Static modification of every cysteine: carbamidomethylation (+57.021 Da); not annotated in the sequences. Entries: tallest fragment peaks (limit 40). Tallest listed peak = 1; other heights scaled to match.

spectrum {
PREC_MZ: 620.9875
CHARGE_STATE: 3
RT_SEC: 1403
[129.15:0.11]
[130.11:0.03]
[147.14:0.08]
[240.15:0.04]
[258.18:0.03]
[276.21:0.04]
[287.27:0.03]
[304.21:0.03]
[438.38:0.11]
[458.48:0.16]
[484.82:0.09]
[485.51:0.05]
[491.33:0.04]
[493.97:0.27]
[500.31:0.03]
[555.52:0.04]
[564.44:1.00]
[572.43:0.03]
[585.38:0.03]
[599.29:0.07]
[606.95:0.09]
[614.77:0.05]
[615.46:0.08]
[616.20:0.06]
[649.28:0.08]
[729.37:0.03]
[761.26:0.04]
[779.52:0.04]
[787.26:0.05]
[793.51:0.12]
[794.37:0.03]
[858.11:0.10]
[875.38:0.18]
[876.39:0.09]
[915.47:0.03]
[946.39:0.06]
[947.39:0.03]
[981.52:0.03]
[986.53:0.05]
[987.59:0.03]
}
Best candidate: FRPEKEKAPEPFEEK - 99%
Formula: C85H129N21O26; Calculated monoisotopic mass: 1859.9418 Da; Error: -0.6 ppm; Intensity explained: 52%; Backbone bonds with an ion: 7 of 14; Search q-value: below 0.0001; From protein: Large ribosomal subunit protein uL2m (Mrpl2, Q9D773); Protein's organism: Mus musculus; Observed mass: 1859.941 Da; Stretches of unproven order: F1-R2, P3-E6, P9-E10, P11-E13
Peaks accounted for: 147.14: y1, 649.28: y5, 875.38: y7, 438.38: y7(2+), 946.39: y8, 779.52: y13(2+), 304.21: b2, 787.26: b6, 915.47: b7, 458.48: b7(2+), 986.53: b8, 493.97: b8(2+), 606.95: b10(2+), 793.51: b13(2+), 858.11: b14(2+), 129.15: y1-H2O, 258.18: y2-H2O, 761.26: y6-NH3, 484.82: b8-H2O(2+), 876.39: y7+i, 947.39: y8+i, 987.59: b8+i

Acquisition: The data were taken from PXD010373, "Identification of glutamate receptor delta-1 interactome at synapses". The sample was taken from Mus musculus. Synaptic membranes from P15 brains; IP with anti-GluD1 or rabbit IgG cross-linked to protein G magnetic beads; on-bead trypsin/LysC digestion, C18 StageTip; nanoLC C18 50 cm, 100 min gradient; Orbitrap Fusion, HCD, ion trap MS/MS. Digestion protease: trypsin. Measured on Orbitrap Fusion Lumos (HCD). Expect fragment mass errors of up to 0.5 m/z.